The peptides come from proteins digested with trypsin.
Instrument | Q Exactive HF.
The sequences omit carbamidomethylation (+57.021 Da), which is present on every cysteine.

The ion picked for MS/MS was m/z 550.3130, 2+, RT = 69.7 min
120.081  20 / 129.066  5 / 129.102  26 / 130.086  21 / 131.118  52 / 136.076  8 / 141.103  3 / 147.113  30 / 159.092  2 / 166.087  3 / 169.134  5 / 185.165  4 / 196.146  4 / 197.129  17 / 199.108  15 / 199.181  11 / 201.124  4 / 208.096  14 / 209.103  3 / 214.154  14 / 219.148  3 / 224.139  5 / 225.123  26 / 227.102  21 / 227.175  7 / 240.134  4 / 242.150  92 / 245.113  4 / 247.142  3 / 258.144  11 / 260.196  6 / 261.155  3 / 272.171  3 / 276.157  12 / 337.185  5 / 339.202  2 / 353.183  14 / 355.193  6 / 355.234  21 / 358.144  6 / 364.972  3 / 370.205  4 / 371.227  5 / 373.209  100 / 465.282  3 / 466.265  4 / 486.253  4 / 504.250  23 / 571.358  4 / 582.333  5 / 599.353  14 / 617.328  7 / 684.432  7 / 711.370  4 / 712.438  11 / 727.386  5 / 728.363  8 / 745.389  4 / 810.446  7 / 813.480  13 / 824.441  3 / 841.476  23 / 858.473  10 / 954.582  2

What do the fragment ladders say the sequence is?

Precursor m/z = 550.3130, charge = 2+, neutral mass = 1098.611 Da.

y ions: C-terminus first, starting mass water plus a proton (19.018):
y1 147.113: +128.095 = K
y2 276.157: +129.044 = E
y3 373.209: +97.052 = P
y4 504.250: +131.041 = M
y5 617.328: +113.078 = L/I
y6 745.389: +128.061 = Q
y7 858.473: +113.084 = L/I
Step from the last y ion to MH+: 241.15 = a gap that may be L/I + Q (this step gives no order)

For the b series, read from the N-terminus and start from a proton (1.007):
b2 242.150: +241.143 = a gap that may be L/I + Q (this step gives no order)
b3 355.234: +113.084 = L/I

Result: <241.143>LQLMPEK, incomplete where a mass is shown. L = Leu or Ile.

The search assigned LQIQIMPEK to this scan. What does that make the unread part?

Gap 241.143 -> LQ (241.143)
Calculated mass 1098.611 Da; observed 1098.611 Da.

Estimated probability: 0.98
Assigned peaks: 129.102 y1-H2O, 130.086 y1-NH3, 147.113 y1, 199.108 internal PE-CO, 214.154 a2, 224.139 b2-H2O, 225.123 b2-NH3, 227.102 internal PE, 242.150 b2, 258.144 y2-H2O, 276.157 y2, 355.193 y3-H2O, 355.234 b3, 358.144 internal MPE, 373.209 y3, 465.282 b4-H2O, 466.265 b4-NH3, 504.250 y4, 617.328 y5, 727.386 y6-H2O, 728.363 y6-NH3, 745.389 y6, 858.473 y7